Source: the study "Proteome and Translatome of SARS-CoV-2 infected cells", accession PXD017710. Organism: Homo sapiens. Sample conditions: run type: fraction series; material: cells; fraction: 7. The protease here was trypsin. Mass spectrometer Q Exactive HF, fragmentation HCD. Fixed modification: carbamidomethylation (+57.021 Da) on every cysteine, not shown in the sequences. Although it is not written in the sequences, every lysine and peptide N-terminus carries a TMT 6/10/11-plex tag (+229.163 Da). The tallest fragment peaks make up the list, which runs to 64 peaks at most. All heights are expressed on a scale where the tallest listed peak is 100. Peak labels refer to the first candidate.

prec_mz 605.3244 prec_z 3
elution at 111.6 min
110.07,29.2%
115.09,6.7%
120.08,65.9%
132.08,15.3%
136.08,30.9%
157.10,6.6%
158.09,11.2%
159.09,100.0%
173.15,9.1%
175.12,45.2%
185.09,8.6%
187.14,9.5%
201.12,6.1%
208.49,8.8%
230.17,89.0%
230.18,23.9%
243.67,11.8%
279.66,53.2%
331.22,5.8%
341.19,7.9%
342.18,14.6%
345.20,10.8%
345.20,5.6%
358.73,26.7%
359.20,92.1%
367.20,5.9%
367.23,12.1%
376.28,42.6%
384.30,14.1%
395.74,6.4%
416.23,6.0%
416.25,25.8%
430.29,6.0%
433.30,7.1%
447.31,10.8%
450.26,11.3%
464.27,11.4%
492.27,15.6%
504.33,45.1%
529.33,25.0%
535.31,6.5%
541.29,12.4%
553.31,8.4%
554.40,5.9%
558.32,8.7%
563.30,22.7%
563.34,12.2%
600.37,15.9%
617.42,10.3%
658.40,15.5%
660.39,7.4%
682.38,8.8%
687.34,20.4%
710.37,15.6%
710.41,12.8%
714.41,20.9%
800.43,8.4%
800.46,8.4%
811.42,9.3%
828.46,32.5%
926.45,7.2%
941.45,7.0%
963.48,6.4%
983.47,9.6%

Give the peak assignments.
175.12: y(1)
359.20: y(3)
687.34: y(6)
800.43: y(7)
416.25: b(1)
529.33: b(2)
600.37: b(3)
714.41: b(4)
828.46: b(5)
158.09: y(1)-NH3
341.19: y(3)-H2O
342.18: y(3)-NH3
800.46: a(5)
159.09: Imm-W
230.17: tag ion

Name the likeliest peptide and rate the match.
WIANNWINVDPSR 0.99

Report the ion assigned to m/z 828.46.
The peak at m/z 828.46 is assigned to b(5), which represents the first 5 residues (WIANN), charge 1+.